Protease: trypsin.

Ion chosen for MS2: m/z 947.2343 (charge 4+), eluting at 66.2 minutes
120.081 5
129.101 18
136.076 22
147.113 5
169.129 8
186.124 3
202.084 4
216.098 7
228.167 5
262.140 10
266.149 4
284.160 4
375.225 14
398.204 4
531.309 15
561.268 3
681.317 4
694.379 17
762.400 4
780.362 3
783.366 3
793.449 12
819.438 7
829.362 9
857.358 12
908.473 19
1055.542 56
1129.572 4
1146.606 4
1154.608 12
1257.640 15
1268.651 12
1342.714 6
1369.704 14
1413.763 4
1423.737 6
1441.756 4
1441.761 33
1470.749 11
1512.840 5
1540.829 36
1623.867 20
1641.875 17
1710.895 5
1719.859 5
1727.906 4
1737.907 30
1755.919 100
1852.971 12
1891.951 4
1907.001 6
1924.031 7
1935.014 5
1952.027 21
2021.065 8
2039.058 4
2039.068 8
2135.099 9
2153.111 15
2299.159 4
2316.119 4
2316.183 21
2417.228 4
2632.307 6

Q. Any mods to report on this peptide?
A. No reportable modification.

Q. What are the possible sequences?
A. VKENLFFNHQLAVTNPVSNYTTNVFDVYGVIDK, probability 99%

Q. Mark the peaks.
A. y1 (147.113) | y2 (262.140) | y3 (375.225) | y5 (531.309) | y6 (694.379) | y7 (793.449) | y8 (908.473) | y9 (1055.542) | y10 (1154.608) | y11 (1268.651) | y12 (1369.704) | y13 (1470.749) | b9 (1129.572) | b10 (1257.640) | b12 (1441.761) | b13 (1540.829) | b14 (1641.875) | b15 (1755.919) | b16 (1852.971) | b17 (1952.027) | b18 (2039.068) | b19 (2153.111) | b20 (2316.183) | b21 (2417.228) | b23 (2632.307) | y1-18 (129.101) | b5-17^2 (284.160) | b12-18 (1423.737) | b13-17^2 (762.400) | b14-18 (1623.867) | b15-18 (1737.907) | b17-17 (1935.014) | b18-18 (2021.065) | b19-18 (2135.099) | b20-17 (2299.159) | a12 (1413.763) | a13 (1512.840) | int(SN) (202.084) | int(TN) (216.098) | int(NPVS) (398.204) | int(PVSNY) (561.268) | imm. F (120.081) | imm. Y (136.076)

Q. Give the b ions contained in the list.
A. b9, b10, b12, b13, b14, b15, b16, b17, b18, b19, b20, b21 and b23.